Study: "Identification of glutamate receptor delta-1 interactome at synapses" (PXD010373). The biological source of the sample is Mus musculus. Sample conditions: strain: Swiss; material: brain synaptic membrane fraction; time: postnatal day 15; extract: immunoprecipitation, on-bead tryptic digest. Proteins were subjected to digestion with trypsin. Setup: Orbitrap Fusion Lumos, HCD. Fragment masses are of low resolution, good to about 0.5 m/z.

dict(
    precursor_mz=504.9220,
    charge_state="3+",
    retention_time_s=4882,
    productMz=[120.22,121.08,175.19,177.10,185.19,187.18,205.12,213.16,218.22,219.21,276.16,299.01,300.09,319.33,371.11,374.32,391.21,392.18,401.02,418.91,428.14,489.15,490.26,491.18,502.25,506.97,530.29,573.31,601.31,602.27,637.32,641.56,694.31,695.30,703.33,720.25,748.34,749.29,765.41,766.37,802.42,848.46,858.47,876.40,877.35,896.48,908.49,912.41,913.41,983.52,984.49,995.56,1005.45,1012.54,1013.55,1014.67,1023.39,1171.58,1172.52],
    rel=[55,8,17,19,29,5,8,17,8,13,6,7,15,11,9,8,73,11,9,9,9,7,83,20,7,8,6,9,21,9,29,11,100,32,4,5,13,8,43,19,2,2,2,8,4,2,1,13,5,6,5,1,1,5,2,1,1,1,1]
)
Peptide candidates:
1) VLEGMAFAGFVSER (confidence 99%)
Formula: C68H105N17O20S
Theoretical neutral mass: 1511.7442 Da
Precursor mass error: -0.1 ppm
Explained intensity: 79%
Bond coverage: 10 of 13
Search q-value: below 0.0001
Source protein: Myotubularin-related protein 5 (Sbf1, Q6ZPE2)
Measured neutral mass: 1511.744 Da
Stretches of unproven order: V1-L2, G4-M5, S12-E13
Peak labels:
m/z 175.19: y1
m/z 391.21: y3
m/z 490.26: y4
m/z 637.32: y5
m/z 319.33: y5^2
m/z 694.31: y6
m/z 765.41: y7
m/z 912.41: y8
m/z 983.52: y9
m/z 1171.58: y11
m/z 213.16: b2
m/z 530.29: b5
m/z 601.31: b6
m/z 748.34: b7
m/z 876.40: b9
m/z 374.32: y7-H2O^2
m/z 185.19: a2
m/z 502.25: a5
m/z 573.31: a6
m/z 120.22: Imm-F
m/z 392.18: y3 iso1
m/z 491.18: y4 iso1
m/z 602.27: b6 iso1
m/z 695.30: y6 iso1
m/z 749.29: b7 iso1
m/z 766.37: y7 iso1
m/z 877.35: b9 iso1
m/z 913.41: y8 iso1
m/z 984.49: y9 iso1
m/z 1172.52: y11 iso1